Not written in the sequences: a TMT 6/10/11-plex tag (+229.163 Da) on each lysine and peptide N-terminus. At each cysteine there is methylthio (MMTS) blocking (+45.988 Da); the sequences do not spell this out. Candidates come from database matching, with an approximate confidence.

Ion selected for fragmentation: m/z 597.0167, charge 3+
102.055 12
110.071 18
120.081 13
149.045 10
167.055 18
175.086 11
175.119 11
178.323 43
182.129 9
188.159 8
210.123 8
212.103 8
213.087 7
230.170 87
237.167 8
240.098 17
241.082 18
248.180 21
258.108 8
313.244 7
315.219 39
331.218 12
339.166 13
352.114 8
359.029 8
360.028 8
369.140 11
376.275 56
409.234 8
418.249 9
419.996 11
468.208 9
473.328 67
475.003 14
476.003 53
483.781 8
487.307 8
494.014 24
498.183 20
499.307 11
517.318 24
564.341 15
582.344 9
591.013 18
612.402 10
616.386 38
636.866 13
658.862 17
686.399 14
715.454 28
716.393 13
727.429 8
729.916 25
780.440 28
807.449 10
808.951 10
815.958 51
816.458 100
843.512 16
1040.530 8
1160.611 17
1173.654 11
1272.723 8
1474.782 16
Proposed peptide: TSVVVQW(ox)DRPK (confidence 75%)
Explained peaks: 230.170 [intact tag]; 237.167 [y2++]; 315.219 [y3++]; 331.218 [b1+]; 376.275 [y1+]; 418.249 [b2+]; 473.328 [y2+]; 499.307 [b3-H2O+]; 517.318 [b3+]; 591.013 [p-H2O+++]; 612.402 [y3-NH3+]; 616.386 [b4+]; 636.866 [y8++]; 658.862 [b9++]; 686.399 [y9++]; 715.454 [b5+]; 727.429 [y4-NH3+]; 729.916 [y10++]; 843.512 [b6+]; 1160.611 [b8+]; 1173.654 [y7+]; 1272.723 [y8+]

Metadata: The sample comes from Mus musculus. Sample details: strain: C57BL/6J; material: quadriceps muscle; extract: TiO2 phosphopeptide enrichment (acetyl-lysine flow-through); sex: female; mixed groups: young, aged, aged + Corylin, pooled reference. Proteolysis was carried out with trypsin. Spectra were acquired on Orbitrap Fusion Lumos.